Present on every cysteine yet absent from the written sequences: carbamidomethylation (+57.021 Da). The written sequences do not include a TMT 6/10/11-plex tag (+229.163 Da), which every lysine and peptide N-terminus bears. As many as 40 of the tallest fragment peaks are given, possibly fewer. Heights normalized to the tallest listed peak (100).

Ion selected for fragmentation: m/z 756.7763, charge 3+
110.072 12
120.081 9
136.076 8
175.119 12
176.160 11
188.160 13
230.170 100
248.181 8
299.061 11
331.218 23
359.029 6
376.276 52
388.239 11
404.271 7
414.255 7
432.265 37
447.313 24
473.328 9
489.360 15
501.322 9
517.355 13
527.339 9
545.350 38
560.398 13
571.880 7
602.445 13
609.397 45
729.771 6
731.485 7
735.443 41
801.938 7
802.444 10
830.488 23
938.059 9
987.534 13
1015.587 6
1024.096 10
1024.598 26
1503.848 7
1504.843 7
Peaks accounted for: {"cleaved tag": 230.170, "y(1)": 376.276, "y(6)++": 609.397, "precursor-CH4SO+++": 735.443, "b(3)": 545.350, "b(2)": 432.265, "b(1)": 331.218, "y(2)": 489.360, "a(3)": 517.355, "y(3)": 602.445, "b(7)-CH4SO": 987.534, "b(3)-H2O": 527.339, "immonium F": 120.081, "y(4)": 731.485, "b(2)-H2O": 414.255, "a(2)": 404.271}
Likeliest peptide: TTLPM[Oxidation]FDKEELLK
Probability: 99%
Competing matches: -
Modifications: oxidation on M5 | Molecular formula: C95[13C]12H177N18[15N]3O29S | Explained intensity: 62% | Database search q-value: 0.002 | Organism: Mus musculus

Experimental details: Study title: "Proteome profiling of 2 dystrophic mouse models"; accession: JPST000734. Sample: Mus musculus. Sample conditions: strain: C57BL/6 background; material: tibialis anterior muscle; health: mixed: healthy and Duchenne muscular dystrophy models; multiplexed genotypes: wild type, mdx, mdx52 (3 mice each); fraction: IEF fraction 72. The digestion used trypsin. Acquisition details: instrument Q Exactive, fragmentation HCD.